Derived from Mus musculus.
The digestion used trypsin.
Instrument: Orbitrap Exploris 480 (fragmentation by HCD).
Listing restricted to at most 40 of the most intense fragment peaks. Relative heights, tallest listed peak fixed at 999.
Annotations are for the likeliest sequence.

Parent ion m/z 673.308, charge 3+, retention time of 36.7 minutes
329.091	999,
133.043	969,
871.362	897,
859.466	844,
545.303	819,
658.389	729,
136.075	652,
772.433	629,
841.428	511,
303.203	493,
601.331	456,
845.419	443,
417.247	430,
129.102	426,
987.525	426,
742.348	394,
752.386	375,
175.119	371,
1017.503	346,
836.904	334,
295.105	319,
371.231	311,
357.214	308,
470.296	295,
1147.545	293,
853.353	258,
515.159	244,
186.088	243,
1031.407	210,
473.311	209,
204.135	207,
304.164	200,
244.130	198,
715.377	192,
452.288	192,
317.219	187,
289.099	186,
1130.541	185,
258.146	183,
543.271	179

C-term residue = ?
Arginine (R)

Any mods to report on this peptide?
Yes, list cyclisation to pyroglutamate on the N-terminus, carbamidomethylation on C3 and carbamidomethylation on C9.

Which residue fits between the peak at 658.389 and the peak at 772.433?
A difference of 114.044 is observed; it matches asparagine (N), residue mass 114.043.

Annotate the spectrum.
175.119 → y1
304.164 → y2
417.247 → y3
545.303 → y4
658.389 → y5
772.433 → y6
859.466 → y7
987.525 → y8
1147.545 → y9
752.386 → y12²⁺
845.419 → y14²⁺
329.091 → b3
515.159 → b5
871.362 → b8
1031.407 → b9
1130.541 → y9-NH3
836.904 → y14-NH3²⁺
853.353 → b8-H2O
244.130 → int. DK
289.099 → int. C(+57.02)Q
357.214 → int. DKI
133.043 → immonium C(cam)

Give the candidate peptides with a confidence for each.
(-17.03)-QGC(+57.02)GEDKIC(+57.02)QSNLQLER, 0.99

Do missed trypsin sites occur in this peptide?
Missed sites: 1, after K7.

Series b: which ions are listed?
b3, b5, b8 and b9.